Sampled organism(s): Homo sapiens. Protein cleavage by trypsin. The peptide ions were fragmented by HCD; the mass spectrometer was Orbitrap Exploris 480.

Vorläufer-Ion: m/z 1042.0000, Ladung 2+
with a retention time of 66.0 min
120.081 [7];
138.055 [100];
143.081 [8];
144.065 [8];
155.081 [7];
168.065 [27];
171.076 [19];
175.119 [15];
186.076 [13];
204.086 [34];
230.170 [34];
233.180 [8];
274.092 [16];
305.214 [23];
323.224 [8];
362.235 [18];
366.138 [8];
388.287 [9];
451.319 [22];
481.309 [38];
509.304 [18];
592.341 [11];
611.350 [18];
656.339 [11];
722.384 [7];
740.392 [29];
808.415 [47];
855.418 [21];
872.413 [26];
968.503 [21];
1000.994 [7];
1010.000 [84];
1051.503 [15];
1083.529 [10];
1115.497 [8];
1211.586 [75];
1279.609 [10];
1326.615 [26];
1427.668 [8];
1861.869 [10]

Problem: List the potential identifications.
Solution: [TMTpro]-GFM[Oxidation]TN[Deamidated]GADIDEC[Carbamidomethyl]K[TMTpro]
Confidence in the match: 99%
Competing matches: none found

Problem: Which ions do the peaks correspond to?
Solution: 451.319 = y1 | 611.350 = y2 | 740.392 = y3 | 855.418 = y4 | 968.503 = y5 | 1083.529 = y6 | 1211.586 = y8 | 1326.615 = y9 | 1427.668 = y10 | 362.235 = b1 | 509.304 = b2 | 656.339 = b3 | 872.413 = b5 | 1115.497 = b8 | 722.384 = y3-H2O | 592.341 = b3-CH4SO | 808.415 = b5-CH4SO | 1051.503 = b8-CH4SO | 1279.609 = b10-CH4SO | 481.309 = a2 | 1010.000 = p-CH4SO++ | 120.081 = Imm-F | 305.214 = whole tag

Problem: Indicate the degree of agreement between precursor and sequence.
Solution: Calculated m/z 1042.0020 implies an error of -1.9 ppm.

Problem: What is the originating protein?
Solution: Fibrillin-1 (FBN1, P35555), residues 2395 to 2407.

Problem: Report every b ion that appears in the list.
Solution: b1, b2, b3, b5 and b8.

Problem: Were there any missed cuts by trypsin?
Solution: No, none.